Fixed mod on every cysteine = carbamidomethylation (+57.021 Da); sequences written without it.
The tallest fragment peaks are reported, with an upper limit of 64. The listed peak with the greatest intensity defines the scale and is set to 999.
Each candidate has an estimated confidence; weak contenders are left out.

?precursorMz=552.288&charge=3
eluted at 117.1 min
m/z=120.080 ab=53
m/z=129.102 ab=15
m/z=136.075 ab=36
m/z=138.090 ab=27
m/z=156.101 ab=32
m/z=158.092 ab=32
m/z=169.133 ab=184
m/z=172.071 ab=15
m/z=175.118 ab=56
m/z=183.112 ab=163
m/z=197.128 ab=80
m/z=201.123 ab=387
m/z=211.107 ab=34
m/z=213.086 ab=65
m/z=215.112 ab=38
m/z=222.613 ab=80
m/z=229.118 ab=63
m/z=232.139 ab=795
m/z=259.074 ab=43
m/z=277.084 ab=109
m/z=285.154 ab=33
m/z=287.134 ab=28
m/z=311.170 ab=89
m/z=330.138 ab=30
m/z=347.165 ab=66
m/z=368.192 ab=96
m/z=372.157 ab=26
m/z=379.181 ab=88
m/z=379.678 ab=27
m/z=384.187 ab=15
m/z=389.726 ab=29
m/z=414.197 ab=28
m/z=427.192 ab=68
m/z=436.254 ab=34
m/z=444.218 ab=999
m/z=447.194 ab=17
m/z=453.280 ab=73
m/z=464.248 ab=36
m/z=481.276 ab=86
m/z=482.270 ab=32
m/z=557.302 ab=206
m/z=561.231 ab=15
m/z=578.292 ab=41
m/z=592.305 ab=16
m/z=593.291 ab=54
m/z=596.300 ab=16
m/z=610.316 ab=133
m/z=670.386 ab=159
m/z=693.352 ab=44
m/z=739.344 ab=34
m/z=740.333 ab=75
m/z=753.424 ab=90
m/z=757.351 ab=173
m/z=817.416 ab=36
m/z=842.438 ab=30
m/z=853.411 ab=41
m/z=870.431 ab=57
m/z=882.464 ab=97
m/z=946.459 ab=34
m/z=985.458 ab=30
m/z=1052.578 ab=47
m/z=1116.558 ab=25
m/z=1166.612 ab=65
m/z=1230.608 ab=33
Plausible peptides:
  EVPVNGLEM(ox)LLPDGR (99%)
Modifications: oxidation on M9
Molecular formula: C71H119N19O24S
Monoisotopic mass: 1653.8396 Da
Backbone bonds with an ion: 12 of 14
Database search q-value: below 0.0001
Protein's organism: Mytilus edulis
Fragment ions: 175.118 y1, 232.139 y2, 347.165 y3, 444.218 y4, 222.613 y4^2, 557.302 y5, 670.386 y6, 817.416 y7, 946.459 y8, 1116.558 y10, 1230.608 y11, 229.118 b2, 596.300 b6, 985.458 b9, 158.092 y1-NH3, 215.112 y2-NH3, 330.138 y3-NH3, 427.192 y4-NH3, 753.424 y7-CH4SO, 882.464 y8-CH4SO, 1166.612 y11-CH4SO, 211.107 b2-H2O, 578.292 b6-H2O, 201.123 a2, 169.133 internal-VP-CO, 172.071 internal-NG, 197.128 internal-VP, 213.086 internal-PD, 259.074 internal-EM(ox)-H2O, 277.084 internal-EM(ox), 285.154 internal-NGL, 311.170 internal-PVN, 368.192 internal-PVNG, 414.197 internal-NGLE, 481.276 internal-PVNGL, 610.316 internal-PVNGLE

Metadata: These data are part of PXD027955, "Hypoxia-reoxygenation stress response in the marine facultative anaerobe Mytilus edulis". Sample origin: Mytilus edulis. Conditions of this sample: material: digestive gland mitochondria; extract: phosphoprotein enrichment; treatment: hypoxia-reoxygenation (10 min anoxia, 15 min reoxygenation). Protease: trypsin. Note that the instrument was Q Exactive.